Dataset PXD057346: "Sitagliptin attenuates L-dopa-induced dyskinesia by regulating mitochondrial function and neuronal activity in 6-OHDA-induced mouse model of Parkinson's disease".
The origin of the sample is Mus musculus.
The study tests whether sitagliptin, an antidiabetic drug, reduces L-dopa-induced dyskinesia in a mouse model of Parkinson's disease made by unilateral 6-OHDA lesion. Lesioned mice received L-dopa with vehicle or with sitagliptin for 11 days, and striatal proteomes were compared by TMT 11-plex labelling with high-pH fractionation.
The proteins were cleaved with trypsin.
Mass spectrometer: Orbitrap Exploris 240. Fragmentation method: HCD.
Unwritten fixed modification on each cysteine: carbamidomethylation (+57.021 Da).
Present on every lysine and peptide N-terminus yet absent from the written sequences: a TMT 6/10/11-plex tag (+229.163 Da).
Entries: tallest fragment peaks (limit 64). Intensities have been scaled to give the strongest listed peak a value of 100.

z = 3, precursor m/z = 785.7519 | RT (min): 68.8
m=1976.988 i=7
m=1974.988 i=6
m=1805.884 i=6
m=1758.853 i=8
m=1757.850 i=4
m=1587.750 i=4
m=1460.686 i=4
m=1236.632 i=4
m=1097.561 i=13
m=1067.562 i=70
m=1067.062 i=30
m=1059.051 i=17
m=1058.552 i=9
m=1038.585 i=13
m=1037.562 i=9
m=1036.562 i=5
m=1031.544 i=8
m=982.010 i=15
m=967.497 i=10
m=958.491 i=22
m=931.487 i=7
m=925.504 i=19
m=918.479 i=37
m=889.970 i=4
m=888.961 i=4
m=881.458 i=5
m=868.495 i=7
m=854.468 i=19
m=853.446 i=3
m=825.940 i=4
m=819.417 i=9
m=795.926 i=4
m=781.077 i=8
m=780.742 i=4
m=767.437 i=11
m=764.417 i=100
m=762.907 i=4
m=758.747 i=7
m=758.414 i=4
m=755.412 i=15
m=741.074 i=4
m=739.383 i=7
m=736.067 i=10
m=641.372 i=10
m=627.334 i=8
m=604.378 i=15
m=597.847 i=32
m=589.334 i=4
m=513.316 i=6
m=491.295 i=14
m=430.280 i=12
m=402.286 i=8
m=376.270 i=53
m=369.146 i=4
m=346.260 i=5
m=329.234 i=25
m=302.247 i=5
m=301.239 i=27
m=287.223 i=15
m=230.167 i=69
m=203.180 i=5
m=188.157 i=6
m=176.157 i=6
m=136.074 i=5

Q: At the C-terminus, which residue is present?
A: K (lysine).

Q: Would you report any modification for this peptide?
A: Yes - oxidation on M3.

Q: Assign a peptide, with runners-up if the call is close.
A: VTM(ox)QNLNDRLASYLDK (0.99)

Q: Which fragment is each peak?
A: imm Y 136.074; cleaved tag 230.167; a1 301.239; b1 329.234; y1 376.270; a2 402.286; b2 430.280; y2 491.295; b3-CH4SO 513.316; y8-NH3++ 589.334; y8++ 597.847; y3 604.378; b4-CH4SO 641.372; b5-CH4SO 755.412; parent-CH4SO+++ 764.417; y4 767.437; b5 819.417; y12++ 825.940; y5 854.468; b6-CH4SO 868.495; y13-NH3++ 881.458; y13++ 889.970; y6 925.504; y7 1038.585; b8-CH4SO 1097.561